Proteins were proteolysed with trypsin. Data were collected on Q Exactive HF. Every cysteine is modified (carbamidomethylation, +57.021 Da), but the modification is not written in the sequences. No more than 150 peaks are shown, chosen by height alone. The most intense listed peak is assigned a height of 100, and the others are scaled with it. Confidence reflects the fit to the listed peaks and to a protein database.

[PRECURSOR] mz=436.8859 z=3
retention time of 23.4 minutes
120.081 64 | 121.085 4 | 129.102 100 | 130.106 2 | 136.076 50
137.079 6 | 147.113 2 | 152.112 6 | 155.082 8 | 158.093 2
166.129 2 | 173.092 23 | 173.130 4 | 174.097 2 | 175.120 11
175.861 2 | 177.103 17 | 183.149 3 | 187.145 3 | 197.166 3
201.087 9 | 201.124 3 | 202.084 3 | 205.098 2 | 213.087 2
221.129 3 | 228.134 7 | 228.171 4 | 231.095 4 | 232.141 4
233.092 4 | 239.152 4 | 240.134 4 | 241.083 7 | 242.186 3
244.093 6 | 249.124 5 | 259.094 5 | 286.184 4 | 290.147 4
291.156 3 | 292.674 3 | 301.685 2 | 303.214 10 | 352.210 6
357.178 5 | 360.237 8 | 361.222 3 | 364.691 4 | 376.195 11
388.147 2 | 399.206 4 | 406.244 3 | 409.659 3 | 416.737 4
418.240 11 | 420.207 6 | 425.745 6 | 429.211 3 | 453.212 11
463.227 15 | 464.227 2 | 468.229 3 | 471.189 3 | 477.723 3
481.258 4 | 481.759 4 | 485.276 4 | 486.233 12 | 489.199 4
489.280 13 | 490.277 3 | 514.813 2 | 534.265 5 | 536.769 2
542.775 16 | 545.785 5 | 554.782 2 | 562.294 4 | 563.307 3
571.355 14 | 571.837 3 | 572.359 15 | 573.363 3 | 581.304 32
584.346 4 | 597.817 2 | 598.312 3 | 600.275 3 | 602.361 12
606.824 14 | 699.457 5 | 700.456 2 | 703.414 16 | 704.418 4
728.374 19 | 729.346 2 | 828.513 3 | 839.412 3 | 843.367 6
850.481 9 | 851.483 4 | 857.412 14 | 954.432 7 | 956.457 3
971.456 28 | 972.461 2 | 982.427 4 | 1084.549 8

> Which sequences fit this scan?
AEEEFTIEKGR
Conf.: 0.99

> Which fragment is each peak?
120.081 (immonium F); 173.092 (a2); 703.414 (y6); 489.280 (y4); 602.361 (y5); 175.120 (y1); 201.087 (b2); 850.481 (y7); 360.237 (y3); 425.745 (y7++); 352.210 (y6++); 545.785 (y9-H2O++); 584.346 (y5-H2O); 481.258 (y8-H2O++); 851.483 (y7 isotope); 704.418 (y6 isotope); 481.759 (y8-H2O++ isotope); 416.737 (y7-H2O++); 121.085 (immonium F isotope); 232.141 (y2); 301.685 (y5++); 554.782 (y9++); 174.097 (a2 isotope); 158.093 (y1-NH3)

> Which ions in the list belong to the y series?
y1, y2, y3, y4, y5, y6, y7 and y9.

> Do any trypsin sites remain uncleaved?
Missed cleavages: 1; C-terminal to K9.

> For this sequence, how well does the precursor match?
The calculated m/z equals 436.8859; accordingly, the error equals +0.1 ppm.

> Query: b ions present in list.
b2.